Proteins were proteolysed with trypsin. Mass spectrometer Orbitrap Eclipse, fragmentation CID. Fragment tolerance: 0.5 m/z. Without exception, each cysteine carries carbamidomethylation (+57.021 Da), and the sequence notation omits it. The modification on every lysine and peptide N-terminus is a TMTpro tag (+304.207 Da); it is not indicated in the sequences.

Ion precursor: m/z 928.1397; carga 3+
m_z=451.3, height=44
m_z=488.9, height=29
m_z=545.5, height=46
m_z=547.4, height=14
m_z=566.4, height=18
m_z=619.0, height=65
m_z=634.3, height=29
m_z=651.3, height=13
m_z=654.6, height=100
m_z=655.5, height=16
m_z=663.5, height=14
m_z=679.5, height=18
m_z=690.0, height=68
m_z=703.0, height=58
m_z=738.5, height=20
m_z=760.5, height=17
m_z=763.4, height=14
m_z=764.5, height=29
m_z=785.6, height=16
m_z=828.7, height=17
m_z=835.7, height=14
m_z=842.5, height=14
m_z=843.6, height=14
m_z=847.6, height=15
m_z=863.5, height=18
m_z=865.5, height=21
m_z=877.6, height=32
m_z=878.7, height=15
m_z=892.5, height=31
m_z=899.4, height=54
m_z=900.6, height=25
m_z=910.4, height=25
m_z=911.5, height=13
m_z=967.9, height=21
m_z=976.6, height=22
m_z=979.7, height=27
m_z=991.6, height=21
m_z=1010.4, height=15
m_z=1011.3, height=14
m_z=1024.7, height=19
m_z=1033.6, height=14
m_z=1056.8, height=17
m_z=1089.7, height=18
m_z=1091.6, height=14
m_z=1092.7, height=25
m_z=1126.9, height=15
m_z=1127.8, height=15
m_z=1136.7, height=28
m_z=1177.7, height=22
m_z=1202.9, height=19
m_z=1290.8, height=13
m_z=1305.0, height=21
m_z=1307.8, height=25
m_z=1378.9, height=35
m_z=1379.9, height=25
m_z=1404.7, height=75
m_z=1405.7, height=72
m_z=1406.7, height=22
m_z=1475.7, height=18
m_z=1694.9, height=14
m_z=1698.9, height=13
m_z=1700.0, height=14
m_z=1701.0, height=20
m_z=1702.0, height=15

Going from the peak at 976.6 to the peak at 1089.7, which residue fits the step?
The gap is 113.1, which matches leucine or isoleucine (L/I), residue mass 113.1.

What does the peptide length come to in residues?
Number of residues: 22.

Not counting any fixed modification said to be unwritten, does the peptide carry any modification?
No, nothing to report.

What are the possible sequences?
LTSGAEILFAAPSEEQAESWWR
Match confidence: 99%

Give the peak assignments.
654.6	y10++ or b10++
1404.7	y11
1405.7	y11 isotope
690.0	b11++
619.0	b9++
703.0	y11++
545.5	b8++
1378.9	b11
634.3	y4
1379.9	b11 isotope
1307.8	b10
976.6	b7
1305.0	b21++
738.5	y12++ or b12++
1202.9	b20-H2O++
1475.7	y12
863.5	b6
1089.7	b8
847.6	y14++
1010.4	b17++
763.4	y5
547.4	y3
1091.6	y8
663.5	b4

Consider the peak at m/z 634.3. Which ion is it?
m/z 634.3 corresponds to y4, i.e. the last 4 residues (SWWR), charge 1+.

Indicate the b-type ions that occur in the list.
b4, b6, b7, b8, b9, b10, b11, b17 and b21.